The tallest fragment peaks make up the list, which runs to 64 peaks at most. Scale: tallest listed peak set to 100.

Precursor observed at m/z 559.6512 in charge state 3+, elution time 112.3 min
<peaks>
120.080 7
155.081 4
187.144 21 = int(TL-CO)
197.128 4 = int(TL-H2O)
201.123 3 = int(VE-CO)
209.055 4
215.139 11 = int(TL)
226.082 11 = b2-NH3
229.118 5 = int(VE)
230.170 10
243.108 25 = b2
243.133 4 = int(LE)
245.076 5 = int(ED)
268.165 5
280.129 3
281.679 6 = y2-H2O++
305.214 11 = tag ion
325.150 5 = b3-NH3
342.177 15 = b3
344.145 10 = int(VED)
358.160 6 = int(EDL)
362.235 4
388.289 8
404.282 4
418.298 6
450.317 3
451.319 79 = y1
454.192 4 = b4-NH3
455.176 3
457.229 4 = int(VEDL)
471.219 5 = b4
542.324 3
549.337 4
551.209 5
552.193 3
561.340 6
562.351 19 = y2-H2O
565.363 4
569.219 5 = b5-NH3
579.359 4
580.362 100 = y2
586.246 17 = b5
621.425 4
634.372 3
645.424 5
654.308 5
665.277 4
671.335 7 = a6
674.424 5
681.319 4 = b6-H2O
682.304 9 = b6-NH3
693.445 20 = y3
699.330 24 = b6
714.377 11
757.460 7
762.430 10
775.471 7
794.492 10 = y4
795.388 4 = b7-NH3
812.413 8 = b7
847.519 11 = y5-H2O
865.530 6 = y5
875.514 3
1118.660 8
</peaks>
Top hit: NQVEDLLATLEK[+304.2071] - 99%
Calculated monoisotopic mass: 1675.9317 Da | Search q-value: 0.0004 | Species: Mus musculus | Residues the ladder does not order: N1-Q2

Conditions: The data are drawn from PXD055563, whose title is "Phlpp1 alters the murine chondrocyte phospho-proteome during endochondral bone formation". Sample: Mus musculus. Recorded for this sample: material: chondrocytes; extract: total protein (unenriched); fraction: 10. The digest was prepared with trypsin. Tandem mass spectra were obtained on Orbitrap Fusion Lumos.